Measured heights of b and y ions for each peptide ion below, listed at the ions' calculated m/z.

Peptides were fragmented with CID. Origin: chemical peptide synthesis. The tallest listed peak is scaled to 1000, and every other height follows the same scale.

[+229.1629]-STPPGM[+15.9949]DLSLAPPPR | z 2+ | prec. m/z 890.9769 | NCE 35
850.5145 (1000) [y(8)] 1363.7039 (490) [y(13)] 466.2773 (450) [y(4)] 418.2499 (440) [b(2)] 650.3984 (390) [y(6)] 682.3556 (370) [y(13)++] 1315.6765 (340) [b(11)] 931.4393 (300) [b(7)] 317.2022 (140) [b(1)] 537.3143 (90) [y(5)]
1266.6511 (80) [y(12)] 737.4304 (70) [y(7)] 965.5414 (60) [y(9)] 1464.7516 (60) [y(14)] 1169.5983 (50) [y(11)] 1244.6394 (50) [b(10)] 732.8794 (40) [y(14)++] 816.4123 (40) [b(6)] 1044.5233 (30) [b(8)] 369.2245 (20) [y(3)]
515.3027 (20) [b(3)] 633.8292 (20) [y(12)++] 1131.5553 (20) [b(9)] 669.3769 (10) [b(5)] 1112.5769 (10) [y(10)] 1412.7292 (10) [b(12)]

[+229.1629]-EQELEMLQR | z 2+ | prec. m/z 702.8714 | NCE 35
858.4406 (1000) [b(5)] 547.3021 (640) [y(4)] 989.4811 (520) [b(6)] 616.3140 (430) [b(3)] 1102.5652 (380) [b(7)] 789.4287 (350) [y(6)] 1046.5299 (320) [y(8)] 1230.6238 (300) [b(8)] 729.3980 (180) [b(4)] 359.2128 (160) [b(1)]
487.2714 (140) [b(2)] 918.4713 (140) [y(7)] 676.3447 (100) [y(5)] 416.2616 (60) [y(3)] 303.1775 (30) [y(2)]

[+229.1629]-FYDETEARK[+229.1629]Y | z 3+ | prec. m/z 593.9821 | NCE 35
383.7423 (1000) [y(4)++] 563.3087 (940) [y(7)++] 498.7874 (580) [y(6)++] 655.3289 (540) [b(3)] 539.3391 (260) [y(2)] 784.3715 (250) [b(4)] 540.3019 (210) [b(2)] 1014.4617 (210) [b(6)] 702.3538 (70) [y(9)++] 621.3036 (50) [b(8)++]
885.4192 (50) [b(5)] 377.2386 (40) [b(1)] 448.2636 (20) [y(5)++] 996.5676 (20) [y(6)] 348.2237 (10) [y(3)++] 766.4773 (10) [y(4)] 1085.4989 (10) [b(7)]

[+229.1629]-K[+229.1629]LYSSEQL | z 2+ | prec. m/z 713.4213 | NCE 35
647.8740 (1000) [b(7)++] 583.8447 (890) [b(6)++] 1166.6821 (160) [b(6)] 476.2351 (140) [y(4)] 519.3234 (120) [b(5)++] 587.4281 (120) [b(1)] 863.5755 (100) [b(3)] 700.5121 (70) [b(2)] 950.6075 (50) [b(4)] 1037.6395 (40) [b(5)]
563.2672 (20) [y(5)] 260.1605 (10) [y(2)] 839.4146 (10) [y(7)]

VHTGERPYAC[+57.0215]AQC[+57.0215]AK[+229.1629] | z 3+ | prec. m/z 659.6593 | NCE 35
870.9216 (1000) [y(13)++] 820.3978 (530) [y(12)++] 607.3435 (240) [y(3)] 237.1346 (170) [b(2)] 447.3128 (160) [y(2)] 649.3152 (160) [y(9)++] 621.7878 (150) [b(11)++] 685.8171 (150) [b(12)++] 765.8325 (130) [b(13)++] 376.2757 (110) [y(1)]
735.4021 (70) [y(4)] 801.3510 (70) [b(14)++] 586.2693 (60) [b(10)++] 727.3657 (50) [y(10)++] 338.1823 (40) [b(3)] 600.7888 (40) [y(8)++] 680.3475 (40) [b(6)] 403.7232 (30) [y(5)++] 506.2540 (30) [b(9)++] 806.4392 (30) [y(5)]
304.1754 (20) [y(3)++] 368.2047 (20) [y(4)++] 483.7386 (20) [y(6)++] 524.2463 (20) [b(5)] 791.8870 (20) [y(11)++] 940.4636 (20) [b(8)] 1011.5007 (20) [b(9)] 470.7354 (10) [b(8)++] 519.2571 (10) [y(7)++] 777.4002 (10) [b(7)]
1242.5684 (10) [b(11)]

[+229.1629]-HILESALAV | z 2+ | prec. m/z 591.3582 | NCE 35
532.8187 (1000) [b(8)++] 497.3002 (870) [b(7)++] 440.7581 (370) [b(6)++] 880.5090 (80) [b(6)] 993.5930 (40) [b(7)] 405.2396 (20) [b(5)++] 722.4398 (20) [b(4)] 302.2074 (10) [y(3)] 480.3132 (10) [b(2)]

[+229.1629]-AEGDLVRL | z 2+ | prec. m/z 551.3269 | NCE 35
602.2983 (1000) [b(4)] 500.3555 (830) [y(4)] 715.3824 (250) [b(5)] 485.7796 (230) [b(7)++] 814.4508 (190) [b(6)] 387.2714 (160) [y(3)] 430.2499 (120) [b(2)] 672.4039 (120) [y(6)] 801.4465 (60) [y(7)] 301.2073 (50) [b(1)]
288.2030 (20) [y(2)] 487.2714 (20) [b(3)]

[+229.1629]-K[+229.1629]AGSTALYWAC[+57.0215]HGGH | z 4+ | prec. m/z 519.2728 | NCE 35
625.8791 (1000) [b(8)++] 544.3474 (990) [b(7)++] 487.8054 (350) [b(6)++] 640.3381 (320) [b(14)+++] 638.2463 (280) [y(6)] 452.2868 (200) [b(5)++] 567.2092 (170) [y(5)] 494.1982 (160) [y(8)++] 602.3238 (160) [b(12)+++] 824.3257 (140) [y(7)]
718.9188 (120) [b(9)++] 412.6665 (90) [y(7)++] 754.4373 (90) [b(10)++] 156.0768 (80) [y(1)] 407.1786 (80) [y(4)] 550.7402 (70) [y(9)++] 472.8753 (60) [y(13)+++] 621.3310 (60) [b(13)+++] 319.6268 (50) [y(6)++] 496.5544 (50) [y(14)+++]
270.1197 (40) [y(3)] 636.7826 (40) [y(11)++] 987.3890 (40) [y(8)] 586.2587 (30) [y(10)++] 213.0982 (20) [y(2)] 284.1082 (20) [y(5)++] 329.7362 (20) [b(2)++] 401.7630 (20) [b(4)++] 453.8681 (20) [y(12)+++] 834.4526 (20) [b(11)++]
275.4467 (10) [y(7)+++] 358.2470 (10) [b(3)++] 658.4652 (10) [b(2)] 744.3279 (10) [y(14)++]

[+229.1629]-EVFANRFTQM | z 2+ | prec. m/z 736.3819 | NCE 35
661.8564 (1000) [b(9)++] 1014.4825 (619) [y(8)] 359.2128 (524) [b(1)] 1113.5510 (524) [y(9)] 605.3496 (428) [b(3)] 676.3867 (381) [b(4)] 458.2812 (333) [b(2)] 473.7690 (333) [b(6)++] 867.4141 (286) [y(7)] 597.8271 (238) [b(8)++]
790.4297 (190) [b(5)] 796.3770 (143) [y(6)] 547.3032 (95) [b(7)++] 682.3341 (95) [y(5)] 946.5308 (48) [b(6)] 1194.6469 (48) [b(8)]

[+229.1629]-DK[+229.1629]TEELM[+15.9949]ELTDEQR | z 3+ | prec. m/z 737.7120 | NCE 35
890.4214 (1000) [y(7)] 432.2201 (667) [y(3)] 303.1775 (500) [y(2)] 531.2976 (500) [b(5)++] 587.8396 (500) [b(6)++] 725.8786 (500) [b(8)++] 782.4207 (500) [b(9)++] 954.9792 (500) [b(12)++] 466.7763 (333) [b(4)++] 648.2947 (333) [y(5)]
661.3573 (333) [b(7)++] 345.1971 (167) [b(1)] 761.3788 (167) [y(6)] 1019.0085 (167) [b(13)++]

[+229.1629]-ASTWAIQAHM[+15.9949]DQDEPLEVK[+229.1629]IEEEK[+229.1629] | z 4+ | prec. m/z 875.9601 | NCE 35
836.5003 (1000) [y(10)++] 901.0216 (667) [y(11)++] 815.0858 (583) [y(16)+++] 1080.0779 (583) [y(14)++] 746.4034 (417) [b(5)] 838.7648 (417) [y(17)+++] 850.8986 (417) [b(13)++] 1153.5956 (417) [y(15)++] 915.4199 (333) [b(14)++] 1022.5643 (333) [y(13)++]
1058.5833 (333) [b(8)] 598.3247 (250) [b(9)++] 671.8424 (250) [b(10)++] 769.3994 (250) [y(15)+++] 958.5350 (250) [y(12)++] 987.5461 (250) [b(7)] 1222.1250 (250) [y(16)++] 376.2757 (167) [y(1)] 617.3764 (167) [y(6)++] 729.3559 (167) [b(11)++]
763.4035 (167) [y(4)] 956.4932 (167) [b(21)+++] 1042.5216 (167) [b(23)+++] 634.3609 (83) [y(3)] 666.9106 (83) [y(7)++] 675.3663 (83) [b(4)] 731.4319 (83) [y(8)++] 787.9739 (83) [y(9)++] 999.5074 (83) [b(22)+++] 1020.4883 (83) [b(16)++]
1233.7455 (83) [y(6)] 1257.6436 (83) [y(17)++]